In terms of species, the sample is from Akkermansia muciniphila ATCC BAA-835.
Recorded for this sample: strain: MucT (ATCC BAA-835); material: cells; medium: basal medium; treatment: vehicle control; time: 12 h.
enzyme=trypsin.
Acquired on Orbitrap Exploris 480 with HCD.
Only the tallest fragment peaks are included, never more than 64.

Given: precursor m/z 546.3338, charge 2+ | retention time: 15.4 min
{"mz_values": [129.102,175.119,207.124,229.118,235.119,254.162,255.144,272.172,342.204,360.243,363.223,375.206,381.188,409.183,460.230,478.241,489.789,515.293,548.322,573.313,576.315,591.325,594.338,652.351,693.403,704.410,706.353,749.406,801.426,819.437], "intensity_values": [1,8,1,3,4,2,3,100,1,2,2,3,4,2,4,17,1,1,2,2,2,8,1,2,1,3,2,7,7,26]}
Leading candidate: LATLVKQYR
Confidence in the match: probable
Chemical formula: C50H86N14O13; Calculated monoisotopic mass: 1090.6499 Da; Precursor error: +2.9 ppm; Cleavages seen: 4 of 8; Organism: Akkermansia muciniphila; Measured neutral mass: 1090.653 Da
Peak assignments:
- y1, 175.119
- y4, 594.338
- y5, 693.403
- y8(2+), 489.789